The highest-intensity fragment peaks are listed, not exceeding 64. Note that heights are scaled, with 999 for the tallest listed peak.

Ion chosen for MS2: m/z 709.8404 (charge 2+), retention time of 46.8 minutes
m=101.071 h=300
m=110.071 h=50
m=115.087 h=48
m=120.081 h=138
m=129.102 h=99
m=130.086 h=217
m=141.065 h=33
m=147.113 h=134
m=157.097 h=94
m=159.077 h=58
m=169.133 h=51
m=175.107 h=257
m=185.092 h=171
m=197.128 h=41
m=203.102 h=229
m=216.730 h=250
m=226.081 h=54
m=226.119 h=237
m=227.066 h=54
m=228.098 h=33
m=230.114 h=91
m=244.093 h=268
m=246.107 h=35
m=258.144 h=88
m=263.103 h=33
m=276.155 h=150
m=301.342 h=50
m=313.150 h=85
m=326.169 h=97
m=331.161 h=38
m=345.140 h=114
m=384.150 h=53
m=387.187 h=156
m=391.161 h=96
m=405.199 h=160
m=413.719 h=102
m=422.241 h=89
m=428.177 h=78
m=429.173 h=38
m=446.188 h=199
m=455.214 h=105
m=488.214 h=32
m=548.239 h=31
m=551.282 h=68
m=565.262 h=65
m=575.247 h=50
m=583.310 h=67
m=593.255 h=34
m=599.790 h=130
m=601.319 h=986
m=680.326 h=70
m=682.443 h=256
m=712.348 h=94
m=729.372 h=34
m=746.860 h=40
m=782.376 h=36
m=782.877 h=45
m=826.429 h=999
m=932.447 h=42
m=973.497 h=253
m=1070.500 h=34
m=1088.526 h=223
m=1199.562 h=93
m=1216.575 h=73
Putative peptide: TTQDFPQPVEEK (prob. 99%)
Mods: none; Chemical formula: C62H95N15O23; Theoretical neutral mass: 1417.6725 Da; Mass error: -4.4 ppm; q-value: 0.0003; Protein match: Ubiquinol-cytochrome c reductase complex assembly factor 1 (Uqcc1, Q9CWU6); Position in protein: 74-85; Taxon: Mus musculus; Precursor neutral mass: 1417.666 Da; Specificity: one end was not made by the enzyme; Stretches of unproven order: P8-V9
Fragment ions:
  147.113 y1 +K
  276.155 y2 +E
  405.199 y3 +E
  601.319 y5 +PV
  729.372 y6 +Q
  826.429 y7 +P
  413.719 y7++
  973.497 y8 +F
  1088.526 y9 +D
  1216.575 y10 +Q
  203.102 b2 +TT
  331.161 b3 +Q
  446.188 b4 +D
  593.255 b5 +F
  129.102 y1-H2O
  130.086 y1-NH3
  258.144 y2-H2O
  387.187 y3-H2O
  583.310 y5-H2O
  712.348 y6-NH3
  1199.562 y10-NH3
  599.790 y10-H2O++
  185.092 b2-H2O
  313.150 b3-H2O
  428.177 b4-H2O
  575.247 b5-H2O
  175.107 a2
  565.262 a5
  169.133 int. PV-CO
  197.128 int. PV
  226.119 int. PQ
  230.114 int. TQ
  244.093 int. QD
  263.103 int. DF
  326.169 int. PVE
  345.140 int. TQD
  391.161 int. QDF
  422.241 int. PQPV
  455.214 int. PVEE
  488.214 int. QDFP
  551.282 int. PQPVE
  680.326 int. PQPVEE
  101.071 Imm-Q
  120.081 Imm-F

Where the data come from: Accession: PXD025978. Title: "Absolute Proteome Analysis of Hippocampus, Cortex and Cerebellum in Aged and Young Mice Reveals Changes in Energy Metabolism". Origin (species): Mus musculus. Label-free total protein approach proteomics comparing young (1 month) and aged (22 month) mouse brains. Hippocampus, frontal cortex and cerebellum from five animals per age group were analysed to assess age-related changes in energy metabolism and neurotransmission proteins. Conditions of this sample: strain: C57BL/10J; extract: SDS lysate, MED FASP LysC and trypsin digest. Digested with trypsin. Data were collected with HCD fragmentation on Q Exactive HF.